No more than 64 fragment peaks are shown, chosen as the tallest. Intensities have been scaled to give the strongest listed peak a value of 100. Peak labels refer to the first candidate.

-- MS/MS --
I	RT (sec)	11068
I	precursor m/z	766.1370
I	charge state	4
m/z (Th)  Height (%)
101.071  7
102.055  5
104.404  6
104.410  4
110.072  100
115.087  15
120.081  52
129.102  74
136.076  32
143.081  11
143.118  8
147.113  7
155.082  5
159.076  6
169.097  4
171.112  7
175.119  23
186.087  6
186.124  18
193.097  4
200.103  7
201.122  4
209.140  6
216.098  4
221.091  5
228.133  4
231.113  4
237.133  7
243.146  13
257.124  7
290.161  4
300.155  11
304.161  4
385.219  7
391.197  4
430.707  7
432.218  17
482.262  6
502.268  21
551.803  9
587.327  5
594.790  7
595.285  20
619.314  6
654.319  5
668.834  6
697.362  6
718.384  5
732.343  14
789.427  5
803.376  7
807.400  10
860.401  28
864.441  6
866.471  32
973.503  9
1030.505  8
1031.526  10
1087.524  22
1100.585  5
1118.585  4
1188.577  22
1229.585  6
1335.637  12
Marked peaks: [(175.12, "y1 +R"), (304.16, "y2 +E"), (432.22, "y4 +GA"), (595.29, "y5 +Y"), (732.34, "y6 +H"), (803.38, "y7 +A"), (860.40, "y8 +G"), (430.71, "y8^2"), (1030.51, "y10 +GL"), (1087.52, "y11 +G"), (1188.58, "y12 +T"), (594.79, "y12^2"), (1335.64, "y13 +F"), (143.08, "b2 +AA"), (200.10, "b3 +G"), (257.12, "b4 +G"), (385.22, "b5 +K"), (654.32, "b8 +PGD"), (866.47, "b10 +IV"), (502.27, "b11^2 +H"), (551.80, "b12^2 +V"), (587.33, "b13^2 +A"), (697.36, "b15^2 +YG"), (807.40, "b17^2 +YG"), (115.09, "a2"), (143.12, "int(VA-28)"), (155.08, "int(PG)"), (159.08, "int(TG)"), (171.11, "int(VA)"), (186.09, "int(AGG)"), (186.12, "int(GK)"), (193.10, "int(YG-28)"), (209.14, "int(VH-28)"), (216.10, "int(TGG)"), (221.09, "int(YG)"), (228.13, "int(GGL)"), (237.13, "int(VH)"), (243.15, "int(GGK)"), (391.20, "int(VAYG)"), (482.26, "int(PGDIV)"), (102.06, "imm E"), (110.07, "imm H"), (120.08, "imm F"), (136.08, "imm Y")]
Rank 1: AAGGKPGDIVHVAYGYGLFTGGLGAHYGAER (99%)
PTMs: none
Chemical formula: C139H205N39O40
Monoisotopic mass: 3060.5206 Da
Explained intensity: 77%
Source protein: Phenylacetate-coenzyme A ligase (paaK, A0A0H3LVE2)
Residues: 126-156
Organism: Bordetella bronchiseptica
Precursor neutral mass: 3060.519 Da

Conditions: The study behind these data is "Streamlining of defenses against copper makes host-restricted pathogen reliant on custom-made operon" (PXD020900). This sample is of Bordetella bronchiseptica origin. Cleaved with trypsin. Instrument | Q Exactive.